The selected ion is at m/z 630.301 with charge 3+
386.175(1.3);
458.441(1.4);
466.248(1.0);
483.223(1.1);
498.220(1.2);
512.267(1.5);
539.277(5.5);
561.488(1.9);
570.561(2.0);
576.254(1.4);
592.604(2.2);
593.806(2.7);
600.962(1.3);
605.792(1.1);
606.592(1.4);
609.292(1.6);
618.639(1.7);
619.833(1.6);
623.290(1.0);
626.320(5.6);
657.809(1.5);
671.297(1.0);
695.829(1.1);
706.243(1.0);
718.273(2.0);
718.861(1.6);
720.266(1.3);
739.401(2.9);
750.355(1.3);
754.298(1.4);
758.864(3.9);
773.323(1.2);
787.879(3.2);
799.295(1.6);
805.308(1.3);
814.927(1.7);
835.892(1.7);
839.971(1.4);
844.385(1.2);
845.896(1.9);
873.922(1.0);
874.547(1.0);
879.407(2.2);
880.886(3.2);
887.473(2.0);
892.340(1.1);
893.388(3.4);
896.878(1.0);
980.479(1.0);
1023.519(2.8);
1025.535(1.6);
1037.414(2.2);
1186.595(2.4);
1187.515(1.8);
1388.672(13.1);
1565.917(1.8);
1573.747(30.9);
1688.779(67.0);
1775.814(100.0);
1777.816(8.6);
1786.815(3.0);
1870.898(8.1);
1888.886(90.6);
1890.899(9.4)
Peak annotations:
y5 539.277
y6 626.320
y7 739.401
y9 1023.519
y9^2 512.267
y10 1186.595
y10^2 593.806
y12 1388.672
y13^2 758.864
y14 1573.747
y15 1688.779
y16 1775.814
y6-NH3 609.292
y13-NH3^2 750.355
y15-H2O^2 835.892
y16-H2O^2 879.407
b5-H2O 483.223
b11-H2O^2 623.290
precursor 1888.886
Best match: LSDGQAMYHFLSGYTAK
Probability correct: 99%
Backbone bonds with an ion: 10 of 16 | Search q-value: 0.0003 | Residues the ladder does not order: A6-M7, H9-F10, G13-K17

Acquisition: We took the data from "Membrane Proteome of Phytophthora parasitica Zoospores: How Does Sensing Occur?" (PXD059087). Sample origin: Phytophthora nicotianae. Experimental condition: material: zoospore cell body membrane fraction; time: zoospore stage; medium: V8 liquid medium, then 2% water agar for 7 days, zoospores released in water; extract: membrane-enriched (Mem-PER), SDS-PAGE gel band in-gel tryptic digest. The digestion used trypsin. Spectra were acquired on timsTOF Pro.